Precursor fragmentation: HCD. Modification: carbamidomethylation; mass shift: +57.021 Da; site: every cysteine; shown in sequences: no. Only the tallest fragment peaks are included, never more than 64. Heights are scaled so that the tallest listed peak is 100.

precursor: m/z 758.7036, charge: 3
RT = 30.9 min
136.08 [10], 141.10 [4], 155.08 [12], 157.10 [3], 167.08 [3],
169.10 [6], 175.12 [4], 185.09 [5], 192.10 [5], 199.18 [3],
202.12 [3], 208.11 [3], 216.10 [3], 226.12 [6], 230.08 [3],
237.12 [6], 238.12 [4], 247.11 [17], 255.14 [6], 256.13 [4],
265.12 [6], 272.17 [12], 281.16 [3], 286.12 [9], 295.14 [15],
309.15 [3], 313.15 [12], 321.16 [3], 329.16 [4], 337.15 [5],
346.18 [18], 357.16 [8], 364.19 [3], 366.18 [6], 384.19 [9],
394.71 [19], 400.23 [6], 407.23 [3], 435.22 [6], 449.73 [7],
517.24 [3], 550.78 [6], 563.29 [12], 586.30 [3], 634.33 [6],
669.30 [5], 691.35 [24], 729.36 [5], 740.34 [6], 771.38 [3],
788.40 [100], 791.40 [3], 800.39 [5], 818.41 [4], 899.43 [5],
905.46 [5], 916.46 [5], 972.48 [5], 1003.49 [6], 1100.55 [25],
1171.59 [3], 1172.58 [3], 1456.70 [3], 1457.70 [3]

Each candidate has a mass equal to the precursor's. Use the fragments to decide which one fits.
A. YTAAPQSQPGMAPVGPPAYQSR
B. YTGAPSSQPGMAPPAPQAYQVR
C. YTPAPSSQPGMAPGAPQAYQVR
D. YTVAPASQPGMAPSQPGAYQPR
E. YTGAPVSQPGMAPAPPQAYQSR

Choice D (YTVAPASQPGMAPSQPGAYQPR).

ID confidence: near certain, 99%
Explained peaks: 136.08 Imm-Y, 141.10 internal AP-CO, 155.08 internal PG, 157.10 internal PS-CO, 167.08 internal PS-H2O, 169.10 internal AP, 175.12 y1, 185.09 internal PS, 216.10 internal SQ, 226.12 internal QP, 237.12 a2, 238.12 internal PAS-H2O, 247.11 b2-H2O, 255.14 y2-NH3, 256.13 internal PAS, 265.12 b2, 272.17 y2, 286.12 internal PGM, 295.14 internal SQP-H2O, 309.15 y5-NH3++, 313.15 internal SQP, 346.18 y6++, 357.16 internal PGMA, 364.19 b3, 384.19 internal PASQ, 394.71 y7++, 400.23 y3, 407.23 a4, 435.22 b4, 517.24 internal PGAYQ, 550.78 y10++, 563.29 y4, 586.30 y11++, 634.33 y5, 691.35 y6, 771.38 y7-NH3, 788.40 y7, 800.39 b8-H2O, 818.41 b8, 899.43 y8-NH3, 916.46 y8, 972.48 b10, 1003.49 y9, 1100.55 y10, 1171.59 y11, 1456.70 y14, 1457.70 y14 isotope